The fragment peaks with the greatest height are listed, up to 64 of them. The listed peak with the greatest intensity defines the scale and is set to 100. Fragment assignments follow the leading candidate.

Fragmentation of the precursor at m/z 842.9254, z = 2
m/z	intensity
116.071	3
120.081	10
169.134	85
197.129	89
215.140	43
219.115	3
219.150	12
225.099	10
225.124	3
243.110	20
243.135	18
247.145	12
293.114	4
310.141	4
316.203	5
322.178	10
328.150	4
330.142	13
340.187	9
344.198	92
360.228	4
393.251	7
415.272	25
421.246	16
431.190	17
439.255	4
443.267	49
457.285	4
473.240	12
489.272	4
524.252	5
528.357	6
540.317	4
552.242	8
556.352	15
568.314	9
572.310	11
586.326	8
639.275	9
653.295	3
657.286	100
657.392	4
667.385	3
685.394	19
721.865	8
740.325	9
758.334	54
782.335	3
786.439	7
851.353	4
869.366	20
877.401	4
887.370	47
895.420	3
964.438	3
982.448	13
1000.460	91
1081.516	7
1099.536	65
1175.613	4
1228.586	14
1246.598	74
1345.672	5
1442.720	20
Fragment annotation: y2 at 243.110, y3 at 330.142, y4 at 431.190, y6 at 657.286, y7 at 758.334, y8 at 887.370, y9 at 1000.460, y10 at 1099.536, y11 at 1246.598, y12 at 1345.672, y13++ at 721.865, b2 at 243.135, b3 at 340.187, b4 at 439.255, b5 at 586.326, b6 at 685.394, y2-H2O at 225.099, y6-H2O at 639.275, y7-H2O at 740.325, y8-H2O at 869.366, y9-H2O at 982.448, y10-H2O at 1081.516, y11-H2O at 1228.586, b2-H2O at 225.124, b3-H2O at 322.178, b4-H2O at 421.246, b5-H2O at 568.314, b6-H2O at 667.385, a2 at 215.140, PV-CO internal at 169.134, PV internal at 197.129, VF-CO internal at 219.150, VF internal at 247.145, ETP-H2O internal at 310.141, ETP internal at 328.150, PVF internal at 344.198, FVL internal at 360.228, PVFV internal at 443.267, IPVF internal at 457.285, FVLE internal at 489.272, PETSH internal at 552.242, PVFVL internal at 556.352, imm F at 120.081
Candidates, best first:
1. EIPVFVLETPETSHS (confidence 0.99)
Modified residues: none; Chemical formula: C76H117N17O26; Calculated mass: 1683.8356 Da; Explained intensity: 89%; Protein: Nitroreductase (SRIMR7_00860, A0ABY3YWQ8); Residues: 135-149; Precursor neutral mass: 1683.836 Da; Residues the ladder does not order: E1-I2, P10-E11, H14-S15

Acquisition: The biological source of the sample is Streptomyces rimosus subsp. rimosus. The sample: material: cells. Digestion: trypsin. Run on Q Exactive HF. Fragments with a clear isotope pattern were recalculated as singly charged ions.